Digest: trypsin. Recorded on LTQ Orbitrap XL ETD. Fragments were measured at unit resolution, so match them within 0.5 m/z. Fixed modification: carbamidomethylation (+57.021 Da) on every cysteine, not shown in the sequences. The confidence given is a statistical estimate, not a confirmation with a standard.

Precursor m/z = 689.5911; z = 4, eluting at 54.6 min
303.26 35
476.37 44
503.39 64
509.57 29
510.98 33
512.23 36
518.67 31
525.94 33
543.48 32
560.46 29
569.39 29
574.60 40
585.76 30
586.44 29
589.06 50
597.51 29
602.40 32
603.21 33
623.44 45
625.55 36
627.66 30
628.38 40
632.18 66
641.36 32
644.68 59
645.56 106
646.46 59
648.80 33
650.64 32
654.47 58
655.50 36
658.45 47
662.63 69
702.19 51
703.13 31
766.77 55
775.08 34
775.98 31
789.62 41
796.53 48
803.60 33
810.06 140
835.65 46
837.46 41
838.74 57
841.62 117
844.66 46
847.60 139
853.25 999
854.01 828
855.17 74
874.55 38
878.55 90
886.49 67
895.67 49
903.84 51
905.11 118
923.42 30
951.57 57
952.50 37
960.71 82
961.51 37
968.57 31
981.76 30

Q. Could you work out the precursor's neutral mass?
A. 2754.335 Da, found by subtracting 1.00728 from the m/z and multiplying the difference by 4.

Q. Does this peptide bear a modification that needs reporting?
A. None.

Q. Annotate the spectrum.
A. 503.39: y5; 645.56: y11^2; 810.06: y14^2; 960.71: y17^2; 951.57: b9; 853.25: y23^3 or y15^2; 952.50: b9 M+1

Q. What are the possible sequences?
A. VVGLHQTTDVSSEIIHDEYEAIDGK
Confidence: very strong, 99%
Alternatives: none found

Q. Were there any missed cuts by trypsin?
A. Zero.

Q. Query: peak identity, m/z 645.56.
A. The peak at m/z 645.56 is assigned to y11^2, which represents the last 11 residues (IHDEYEAIDGK), charge 2+.

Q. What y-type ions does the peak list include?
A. y5, y11, y14 and y17.

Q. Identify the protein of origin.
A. DNA/RNA-binding protein Alba-like domain-containing protein (C4B63_7g210, A0A2V2VUY5), residues 84 to 108; it is shared, with other genes numbering 3.